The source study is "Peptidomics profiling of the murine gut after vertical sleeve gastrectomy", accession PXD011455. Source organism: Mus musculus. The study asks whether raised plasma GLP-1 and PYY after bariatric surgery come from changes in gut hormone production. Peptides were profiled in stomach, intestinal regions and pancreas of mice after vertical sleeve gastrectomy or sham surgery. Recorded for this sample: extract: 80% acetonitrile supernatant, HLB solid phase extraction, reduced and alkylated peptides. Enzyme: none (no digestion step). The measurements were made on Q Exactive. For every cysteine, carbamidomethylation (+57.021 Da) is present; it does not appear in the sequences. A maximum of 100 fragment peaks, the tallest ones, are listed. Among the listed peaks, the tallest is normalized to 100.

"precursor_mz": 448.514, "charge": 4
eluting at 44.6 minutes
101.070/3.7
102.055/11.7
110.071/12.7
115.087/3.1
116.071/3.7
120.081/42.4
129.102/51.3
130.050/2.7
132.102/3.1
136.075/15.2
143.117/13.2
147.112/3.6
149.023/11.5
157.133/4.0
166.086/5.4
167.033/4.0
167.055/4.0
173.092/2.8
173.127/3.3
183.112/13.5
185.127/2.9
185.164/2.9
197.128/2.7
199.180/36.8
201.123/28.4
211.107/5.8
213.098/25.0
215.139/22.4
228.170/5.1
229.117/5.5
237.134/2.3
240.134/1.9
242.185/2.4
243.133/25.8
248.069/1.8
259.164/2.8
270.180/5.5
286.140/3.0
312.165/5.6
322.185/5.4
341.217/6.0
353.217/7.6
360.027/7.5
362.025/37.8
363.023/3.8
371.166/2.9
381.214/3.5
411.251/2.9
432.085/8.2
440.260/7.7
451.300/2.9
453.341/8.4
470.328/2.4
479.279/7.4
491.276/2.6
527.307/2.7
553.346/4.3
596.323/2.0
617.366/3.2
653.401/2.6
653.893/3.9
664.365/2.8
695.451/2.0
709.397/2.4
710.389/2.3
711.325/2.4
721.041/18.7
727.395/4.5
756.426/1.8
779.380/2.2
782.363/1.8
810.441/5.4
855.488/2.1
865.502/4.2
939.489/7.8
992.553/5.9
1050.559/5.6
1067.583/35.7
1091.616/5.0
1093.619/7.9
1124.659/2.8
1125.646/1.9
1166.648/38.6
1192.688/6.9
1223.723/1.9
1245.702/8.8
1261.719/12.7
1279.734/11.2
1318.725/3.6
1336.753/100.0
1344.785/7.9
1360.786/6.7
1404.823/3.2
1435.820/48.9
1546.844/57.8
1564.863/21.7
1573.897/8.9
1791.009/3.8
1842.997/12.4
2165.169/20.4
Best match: LLEVGIVKEEQLKVHG
Probability correct: 99%
PTMs: none; Calculated mass: 1790.0302 Da; Share of listed intensity explained: 55%; Cleavages seen: 12 of 15; Protein: Eukaryotic translation initiation factor 1b (Eif1b, Q9CXU9); Residues: 97-112; Species: Mus musculus
Fragment assignments:
* 101.070 = Q immonium
* 102.055 = E immonium
* 110.071 = H immonium
* 199.180 = a2
* 201.123 = internal EV-CO
* 211.107 = internal EV-H2O
* 213.098 = y2
* 215.139 = internal LE-CO
* 228.170 = internal VK
* 229.117 = internal EV
* 237.134 = internal VH
* 242.185 = internal LK
* 243.133 = internal LE
* 270.180 = internal VGI
* 286.140 = internal EVG
* 312.165 = y3
* 440.260 = y4
* 479.279 = y13^3+
* 553.346 = y5
* 810.441 = y7
* 939.489 = y8
* 1050.559 = y9-NH3
* 1067.583 = y9
* 1093.619 = b10-NH3
* 1166.648 = y10
* 1261.719 = y11-H2O
* 1279.734 = y11
* 1336.753 = y12
* 1435.820 = y13
* 1546.844 = y14-H2O
* 1564.863 = y14